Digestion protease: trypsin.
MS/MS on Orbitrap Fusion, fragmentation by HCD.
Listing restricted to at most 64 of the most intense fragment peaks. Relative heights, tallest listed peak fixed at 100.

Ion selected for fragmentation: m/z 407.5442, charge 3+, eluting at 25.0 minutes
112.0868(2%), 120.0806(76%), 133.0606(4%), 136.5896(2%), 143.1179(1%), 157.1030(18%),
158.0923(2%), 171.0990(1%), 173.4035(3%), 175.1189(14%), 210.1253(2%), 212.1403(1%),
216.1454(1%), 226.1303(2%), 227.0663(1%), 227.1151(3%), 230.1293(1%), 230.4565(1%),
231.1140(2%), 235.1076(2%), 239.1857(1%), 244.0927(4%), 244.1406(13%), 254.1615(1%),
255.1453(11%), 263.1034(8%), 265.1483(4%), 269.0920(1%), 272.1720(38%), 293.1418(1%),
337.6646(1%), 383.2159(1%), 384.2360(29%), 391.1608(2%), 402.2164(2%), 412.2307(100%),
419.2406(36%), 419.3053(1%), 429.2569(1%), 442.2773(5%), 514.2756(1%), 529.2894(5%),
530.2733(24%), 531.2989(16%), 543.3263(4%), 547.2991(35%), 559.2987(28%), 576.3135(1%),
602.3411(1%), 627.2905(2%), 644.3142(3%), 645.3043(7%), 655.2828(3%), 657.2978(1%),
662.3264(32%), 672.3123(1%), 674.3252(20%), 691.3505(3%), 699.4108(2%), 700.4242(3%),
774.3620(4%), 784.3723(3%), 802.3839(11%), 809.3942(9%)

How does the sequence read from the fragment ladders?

The precursor ion (m/z 407.5442, charge 3+) has a neutral mass of 1219.611 Da.

y series | from C-terminus | start H2O + H+ (19.018):
y1 175.1189: +156.1011 = R
y2 272.1720: +97.0531 = P
y3 419.2406: +147.0686 = F
y4 547.2991: +128.0585 = Q
y5 662.3264: +115.0273 = D
y6 809.3942: +147.0678 = F
Last y ion to whole peptide (MH+): 411.22 = a gap of unknown composition

b ladder as read from the N-terminus, with a proton (1.007) as the base:
b2 244.1406: +243.1333 = a gap consistent with D + K, or R + S
b4 412.2307: +168.0901 = a gap consistent with A + P
b5 559.2987: +147.0680 = F
b6 674.3252: +115.0265 = D
b7 802.3839: +128.0587 = Q
Remainder from the last b ion to MH+ minus water: 400.22 = a gap of unknown composition

Together the steps give (243.1333 Da)(168.0901 Da)FDQFPR, with each open stretch written as its mass.

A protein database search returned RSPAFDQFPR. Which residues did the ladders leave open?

243.1333: RS, 243.133 by calculation
168.0901: PA, 168.090 by calculation
Its calculated mass is 1219.610 Da, and the precursor gives 1219.611.

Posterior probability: 0.99
Fragment annotation:
  112.0868 immonium R-NH3
  120.0806 immonium F
  136.5896 y2 2+
  158.0923 y1-NH3
  171.0990 b3 2+
  175.1189 y1
  210.1253 y3 2+
  216.1454 a2
  226.1303 b2-H2O
  227.1151 b2-NH3
  235.1076 internal FD-CO
  244.0927 internal DQ
  244.1406 b2
  254.1615 y2-H2O
  255.1453 y2-NH3
  263.1034 internal FD
  272.1720 y2
  337.6646 b6 2+
  384.2360 a4
  391.1608 internal FDQ
  402.2164 y3-NH3
  412.2307 b4
  419.2406 y3
  529.2894 y4-H2O
  530.2733 y4-NH3
  547.2991 y4
  559.2987 b5
  644.3142 y5-H2O
  645.3043 y5-NH3
  657.2978 b6-NH3
  662.3264 y5
  674.3252 b6
  784.3723 b7-H2O
  802.3839 b7
  809.3942 y6